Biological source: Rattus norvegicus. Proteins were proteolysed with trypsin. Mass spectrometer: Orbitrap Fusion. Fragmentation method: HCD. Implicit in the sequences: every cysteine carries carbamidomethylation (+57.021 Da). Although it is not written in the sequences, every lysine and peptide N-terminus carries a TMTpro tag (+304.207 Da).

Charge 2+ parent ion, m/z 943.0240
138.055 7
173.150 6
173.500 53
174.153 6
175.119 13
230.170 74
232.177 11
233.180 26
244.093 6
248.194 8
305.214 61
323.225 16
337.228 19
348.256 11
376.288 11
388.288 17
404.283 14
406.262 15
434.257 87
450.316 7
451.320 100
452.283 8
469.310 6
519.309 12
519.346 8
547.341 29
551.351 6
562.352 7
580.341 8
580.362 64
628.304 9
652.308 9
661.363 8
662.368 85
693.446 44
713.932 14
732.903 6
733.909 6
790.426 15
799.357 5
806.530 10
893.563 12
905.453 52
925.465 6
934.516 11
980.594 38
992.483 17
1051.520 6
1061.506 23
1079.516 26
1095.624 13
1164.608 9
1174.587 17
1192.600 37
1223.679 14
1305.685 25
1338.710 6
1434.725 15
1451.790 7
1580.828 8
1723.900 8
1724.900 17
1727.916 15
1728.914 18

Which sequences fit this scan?
ELDQDSSLIEK, 0.99

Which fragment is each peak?
y1 (451.320), y2 (580.362), y3 (693.446), y4 (806.530), y5 (893.563), y6 (980.594), y7 (1095.624), y8 (1223.679), y9 (1338.710), y10 (1451.790), b1 (434.257), b2 (547.341), b3 (662.368), b4 (790.426), b5 (905.453), b6 (992.483), b7 (1079.516), b8 (1192.600), b9 (1305.685), b10 (1434.725), y2-H2O (562.352), b7-H2O (1061.506), b8-H2O (1174.587), a1 (406.262), a2 (519.346), a7 (1051.520), a8 (1164.608), precursor-NH3++ (934.516), DQ internal (244.093), whole tag (305.214)

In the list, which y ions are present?
y1, y2, y3, y4, y5, y6, y7, y8, y9 and y10.

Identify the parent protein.
Sterile alpha motif domain containing 9 like (Samd9l, A0A8I6AKY8), residues 1430 to 1440; the same sequence is also encoded elsewhere (other genes: 1).

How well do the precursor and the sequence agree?
The error is -0.1 ppm, given a calculated m/z of 943.0241.